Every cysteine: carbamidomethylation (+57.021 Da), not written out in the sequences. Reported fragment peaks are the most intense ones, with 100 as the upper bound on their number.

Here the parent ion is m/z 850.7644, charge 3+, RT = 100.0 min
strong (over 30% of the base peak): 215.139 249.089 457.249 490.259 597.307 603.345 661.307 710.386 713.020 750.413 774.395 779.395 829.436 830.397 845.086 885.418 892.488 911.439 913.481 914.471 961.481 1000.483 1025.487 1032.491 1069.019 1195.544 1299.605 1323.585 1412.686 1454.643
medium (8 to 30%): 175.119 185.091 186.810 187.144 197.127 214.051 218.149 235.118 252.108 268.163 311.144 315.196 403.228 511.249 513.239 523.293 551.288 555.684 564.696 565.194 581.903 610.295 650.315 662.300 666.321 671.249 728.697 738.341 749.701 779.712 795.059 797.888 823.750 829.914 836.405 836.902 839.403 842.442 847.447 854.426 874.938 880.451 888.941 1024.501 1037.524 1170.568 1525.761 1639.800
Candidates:
1) ITAQHDLIYDELINHIGM[+15.9949]PNAR (prob. 0.99)
Molecular formula: C111H176N32O35S
Monoisotopic mass: 2549.2697 Da
Error: +0.7 ppm
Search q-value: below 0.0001
Source protein: Rieske [2Fe-2S] oxygenase (BATR1942_02845, A0ABM5LUR7)
Residues: 79-100
Explained peaks:
- 175.119: y(1)
- 187.144: a(2)
- 197.127: b(2)-H2O
- 215.139: b(2)
- 268.163: b(3)-H2O
- 457.249: y(4)
- 513.239: y(9)(2+)
- 523.293: a(5)
- 551.288: b(5)
- 597.307: y(6)-CH4SO
- 650.315: b(11)(2+)
- 661.307: y(6)
- 666.321: b(6)
- 710.386: y(7)-CH4SO
- 774.395: y(7)
- 779.395: b(7)
- 829.914: y(14)(2+)
- 845.086: p-NH3(3+)
- 847.447: y(8)-CH4SO
- 880.451: b(15)-NH3(2+)
- 888.941: b(15)(2+)
- 892.488: b(8)
- 911.439: y(8)
- 1000.483: y(17)(2+)
- 1025.487: y(9)
- 1037.524: b(9)-H2O
- 1069.019: y(18)(2+)
- 1170.568: b(10)
- 1299.605: b(11)
- 1412.686: b(12)
- 1525.761: b(13)
- 1639.800: b(14)

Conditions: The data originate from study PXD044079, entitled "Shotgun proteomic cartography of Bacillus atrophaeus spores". Biological source: Bacillus atrophaeus ATCC 9372. Peptides were produced with trypsin as the protease. Recorded on Q Exactive HF.